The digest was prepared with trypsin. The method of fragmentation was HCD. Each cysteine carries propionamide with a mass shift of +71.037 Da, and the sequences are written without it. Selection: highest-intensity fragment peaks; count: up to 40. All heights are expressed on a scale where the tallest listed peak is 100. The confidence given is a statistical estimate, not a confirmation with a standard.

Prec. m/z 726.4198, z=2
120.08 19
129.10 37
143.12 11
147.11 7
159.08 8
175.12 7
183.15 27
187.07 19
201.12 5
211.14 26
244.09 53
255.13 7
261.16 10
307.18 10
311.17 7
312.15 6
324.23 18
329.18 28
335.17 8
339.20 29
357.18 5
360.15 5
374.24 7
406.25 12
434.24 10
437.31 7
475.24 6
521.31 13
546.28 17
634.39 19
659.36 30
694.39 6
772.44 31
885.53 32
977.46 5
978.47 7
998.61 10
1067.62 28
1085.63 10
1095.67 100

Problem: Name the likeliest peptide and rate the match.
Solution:
1. GEGLPLLILANWR 0.99

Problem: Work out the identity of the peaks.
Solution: 159.08 a2, 175.12 y1, 183.15 internal LP-CO, 187.07 b2, 211.14 internal LP, 244.09 b3, 324.23 internal LPL, 329.18 a4, 357.18 b4, 437.31 internal LPLL, 475.24 y3, 546.28 y4, 659.36 y5, 772.44 y6, 885.53 y7, 998.61 y8, 1095.67 y9

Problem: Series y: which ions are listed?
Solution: y1, y3, y4, y5, y6, y7, y8 and y9.